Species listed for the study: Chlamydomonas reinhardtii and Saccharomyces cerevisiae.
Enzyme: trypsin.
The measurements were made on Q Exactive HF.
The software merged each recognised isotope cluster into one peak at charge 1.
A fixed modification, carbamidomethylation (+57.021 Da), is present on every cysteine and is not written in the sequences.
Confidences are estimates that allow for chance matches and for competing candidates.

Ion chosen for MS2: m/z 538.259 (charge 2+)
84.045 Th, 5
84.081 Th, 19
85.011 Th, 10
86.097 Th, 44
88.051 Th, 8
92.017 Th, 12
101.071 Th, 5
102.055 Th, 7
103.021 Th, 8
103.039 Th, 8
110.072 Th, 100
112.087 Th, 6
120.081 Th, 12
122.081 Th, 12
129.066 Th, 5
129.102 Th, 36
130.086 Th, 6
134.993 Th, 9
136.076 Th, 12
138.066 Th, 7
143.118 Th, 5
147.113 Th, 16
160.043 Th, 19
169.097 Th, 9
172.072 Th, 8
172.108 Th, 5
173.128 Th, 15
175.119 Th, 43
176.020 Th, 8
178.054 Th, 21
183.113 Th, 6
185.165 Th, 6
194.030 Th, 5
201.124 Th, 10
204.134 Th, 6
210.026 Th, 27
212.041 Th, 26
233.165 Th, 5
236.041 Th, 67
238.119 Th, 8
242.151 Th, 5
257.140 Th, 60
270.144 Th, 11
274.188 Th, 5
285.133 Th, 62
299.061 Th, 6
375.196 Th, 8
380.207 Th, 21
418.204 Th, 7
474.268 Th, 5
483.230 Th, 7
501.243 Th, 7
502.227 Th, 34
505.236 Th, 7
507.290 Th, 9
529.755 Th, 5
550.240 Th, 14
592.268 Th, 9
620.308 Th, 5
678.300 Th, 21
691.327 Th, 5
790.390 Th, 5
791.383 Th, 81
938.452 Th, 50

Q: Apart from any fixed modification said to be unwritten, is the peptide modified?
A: No, there is none to report.

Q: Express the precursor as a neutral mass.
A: Mass (neutral) 1074.503 Da, computed as (m/z − 1.00728) × 2.

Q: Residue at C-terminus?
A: R, that is, arginine.

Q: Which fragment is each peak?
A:
* 175.119 = y1
* 550.240 = y4
* 678.300 = y5
* 791.383 = y6
* 938.452 = y7
* 285.133 = b2
* 380.207 = b3-H2O
* 257.140 = a2
* 242.151 = internal LQ
* 84.045 = imm Q-NH3
* 86.097 = imm L/I
* 101.071 = imm Q
* 110.072 = imm H
* 112.087 = imm R-NH3
* 120.081 = imm F

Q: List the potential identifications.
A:
- HFLQTCNR (near certain)

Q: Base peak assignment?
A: The peak at m/z 110.072 comes from imm H, that is, the immonium ion of histidine.

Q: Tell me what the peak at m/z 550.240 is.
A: The peak at m/z 550.240 is assigned to y4, which represents the last 4 residues (TCNR), charge 1+.

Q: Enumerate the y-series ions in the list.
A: y1, y4, y5, y6 and y7.

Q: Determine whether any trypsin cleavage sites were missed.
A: Count: 0.